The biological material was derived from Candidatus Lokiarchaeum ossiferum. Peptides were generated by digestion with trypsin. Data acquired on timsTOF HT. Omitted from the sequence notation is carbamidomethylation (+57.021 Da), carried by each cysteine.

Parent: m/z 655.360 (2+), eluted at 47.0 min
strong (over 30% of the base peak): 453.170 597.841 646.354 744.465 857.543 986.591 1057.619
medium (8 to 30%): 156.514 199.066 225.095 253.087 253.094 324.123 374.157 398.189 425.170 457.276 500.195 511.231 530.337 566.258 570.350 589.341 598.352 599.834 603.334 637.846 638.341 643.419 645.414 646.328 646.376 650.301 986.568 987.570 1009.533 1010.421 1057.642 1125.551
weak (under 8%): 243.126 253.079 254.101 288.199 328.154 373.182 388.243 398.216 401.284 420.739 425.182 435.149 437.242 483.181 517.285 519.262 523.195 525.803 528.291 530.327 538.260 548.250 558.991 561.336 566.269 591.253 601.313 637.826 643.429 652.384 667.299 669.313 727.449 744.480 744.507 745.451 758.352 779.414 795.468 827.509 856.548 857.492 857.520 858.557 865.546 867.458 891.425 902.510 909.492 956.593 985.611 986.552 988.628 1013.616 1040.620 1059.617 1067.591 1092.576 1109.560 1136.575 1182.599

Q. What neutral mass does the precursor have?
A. The value is 1308.705 Da, the product of (m/z − 1.00728) and 2.

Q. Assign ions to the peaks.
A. y9 = 1057.619 | y8 = 986.591 | y7 = 857.543 | y6 = 744.465 | b4 = 453.170 | y10 2+ = 597.841 | precursor-H2O 2+ = 646.354 | b2 = 253.094 | b5 = 566.258 | a2 = 225.095 | y5 = 643.419 | y10-NH3 2+ = 589.341 | y3 = 401.284 | y4 = 530.327 | b5-H2O = 548.250 | b8-H2O = 891.425 | a5 = 538.260 | b6 = 667.299 | y2 = 288.199

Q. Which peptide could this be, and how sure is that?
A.
#1 DHAEITLEILR | 0.99

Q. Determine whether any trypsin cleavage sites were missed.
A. Missed cleavages: none.

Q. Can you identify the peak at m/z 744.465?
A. Ion y6 is the peak at m/z 744.465: the last 6 residues (TLEILR), charge 1+.